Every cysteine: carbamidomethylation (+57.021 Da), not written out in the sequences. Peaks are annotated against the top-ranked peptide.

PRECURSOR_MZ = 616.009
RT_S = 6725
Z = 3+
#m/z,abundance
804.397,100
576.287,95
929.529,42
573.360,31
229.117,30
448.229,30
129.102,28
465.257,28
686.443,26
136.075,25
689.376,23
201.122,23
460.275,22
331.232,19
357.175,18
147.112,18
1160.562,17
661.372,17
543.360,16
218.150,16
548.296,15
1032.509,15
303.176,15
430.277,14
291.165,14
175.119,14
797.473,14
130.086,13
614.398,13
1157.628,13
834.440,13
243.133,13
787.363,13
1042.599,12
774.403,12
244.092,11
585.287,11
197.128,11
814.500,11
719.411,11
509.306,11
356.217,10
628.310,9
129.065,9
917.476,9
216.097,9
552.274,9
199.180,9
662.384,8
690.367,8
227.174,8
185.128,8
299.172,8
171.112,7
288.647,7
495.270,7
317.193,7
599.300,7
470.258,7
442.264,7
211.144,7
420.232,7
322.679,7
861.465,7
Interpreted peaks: 804.40 = b7, 576.29 = b5, 929.53 = y8, 573.36 = y5, 229.12 = ID internal, 448.23 = b4, 129.10 = y1-H2O, 686.44 = y6, 136.08 = imm. Y, 689.38 = b6, 201.12 = y2-NH3, 460.28 = y4, 331.23 = y3, 357.18 = QID internal, 147.11 = y1, 1160.56 = b10, 661.37 = a6, 218.15 = y2, 548.30 = a5, 1032.51 = b9, 797.47 = y7-NH3, 130.09 = y1-NH3, 1157.63 = y10, 243.13 = IE internal, 787.36 = b7-NH3, 1042.60 = y9, 244.09 = DQ internal, 814.50 = y7, 356.22 = LIE internal, 129.07 = AG internal, 917.48 = b8, 216.10 = DQ-CO internal, 199.18 = LI-CO internal, 227.17 = LI internal, 185.13 = LA internal, 288.65 = b5^2, 470.26 = QIDI internal, 442.26 = y4-H2O, 420.23 = a4
Call: RAGYQIDIDQLIELAK
Posterior probability: 99%
Other contenders: -
Chemical formula: C82H136N22O26
Calculated monoisotopic mass: 1844.9996 Da
Protein match: DNA-directed DNA polymerase (BATR1942_12055, A0ABN3ZF81)
Protein positions: 474-489
Organism: Bacillus atrophaeus
Neutral mass: 1845.005 Da
Order not fixed by the main ion series: R1-Y4

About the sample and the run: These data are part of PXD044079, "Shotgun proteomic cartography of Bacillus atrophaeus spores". The origin of the sample is Bacillus atrophaeus ATCC 9372. The proteins were cleaved with trypsin. The mass spectrometer used for acquisition was Q Exactive HF.